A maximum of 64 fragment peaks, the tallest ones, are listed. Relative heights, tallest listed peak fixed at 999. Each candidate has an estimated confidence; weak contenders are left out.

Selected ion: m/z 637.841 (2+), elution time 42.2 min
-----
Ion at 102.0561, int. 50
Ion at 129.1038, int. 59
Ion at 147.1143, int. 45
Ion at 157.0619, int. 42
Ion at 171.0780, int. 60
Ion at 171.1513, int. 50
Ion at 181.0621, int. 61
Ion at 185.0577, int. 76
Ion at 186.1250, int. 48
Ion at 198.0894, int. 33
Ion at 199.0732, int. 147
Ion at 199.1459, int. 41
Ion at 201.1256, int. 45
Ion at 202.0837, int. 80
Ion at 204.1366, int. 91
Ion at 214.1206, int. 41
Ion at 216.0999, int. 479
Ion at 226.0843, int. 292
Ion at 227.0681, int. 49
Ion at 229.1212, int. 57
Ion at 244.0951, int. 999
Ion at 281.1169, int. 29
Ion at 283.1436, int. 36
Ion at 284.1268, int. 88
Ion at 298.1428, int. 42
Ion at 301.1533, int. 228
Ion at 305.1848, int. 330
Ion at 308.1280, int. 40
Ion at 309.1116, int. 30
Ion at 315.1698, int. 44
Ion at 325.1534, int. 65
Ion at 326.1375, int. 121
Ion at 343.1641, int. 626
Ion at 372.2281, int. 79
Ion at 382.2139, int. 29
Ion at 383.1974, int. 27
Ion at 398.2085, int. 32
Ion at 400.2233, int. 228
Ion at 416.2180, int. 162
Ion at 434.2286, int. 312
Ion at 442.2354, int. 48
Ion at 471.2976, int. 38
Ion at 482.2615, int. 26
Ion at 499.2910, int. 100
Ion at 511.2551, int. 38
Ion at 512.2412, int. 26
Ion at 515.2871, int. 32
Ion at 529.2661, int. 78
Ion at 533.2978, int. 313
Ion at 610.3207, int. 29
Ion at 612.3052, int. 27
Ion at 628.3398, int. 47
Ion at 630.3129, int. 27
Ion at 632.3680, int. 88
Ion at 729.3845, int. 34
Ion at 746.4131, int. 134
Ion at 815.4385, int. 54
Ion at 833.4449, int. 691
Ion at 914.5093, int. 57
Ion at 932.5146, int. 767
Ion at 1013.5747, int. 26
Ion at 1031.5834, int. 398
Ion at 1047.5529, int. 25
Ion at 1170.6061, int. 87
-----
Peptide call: NEVVSNVVETGK [99%]
Mods: none; Molecular formula: C53H91N15O21; Calculated mass: 1273.6514 Da; Intensity explained: 86%; Bond coverage: 10 of 11; Neutral mass: 1273.667 Da; Residues whose order the peaks leave open: N1-E2
Identified fragments:
102.06,E immonium
129.10,y1-H2O
147.11,y1
171.15,int. VV-CO
186.13,y2-H2O
199.15,int. VV
201.13,int. EV-CO
202.08,int. SN
204.14,y2
214.12,int. NV
216.10,a2
226.08,b2-H2O
227.07,b2-NH3
229.12,int. EV
244.10,b2
283.14,int. VSN-H2O
301.15,int. VSN
305.18,y3
315.17,a3
325.15,b3-H2O
326.14,b3-NH3
343.16,b3
400.22,int. VVSN
416.22,y4-H2O
434.23,y4
442.24,b4
511.26,b5-H2O
512.24,b5-NH3
515.29,y5-H2O
529.27,b5
533.30,y5
632.37,y6
729.38,y7-NH3
746.41,y7
815.44,y8-H2O
833.44,y8
914.51,y9-H2O
932.51,y9
1013.57,y10-H2O
1031.58,y10

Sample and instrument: The sample was digested using trypsin. Mass spectrometer Orbitrap Fusion Lumos, fragmentation HCD.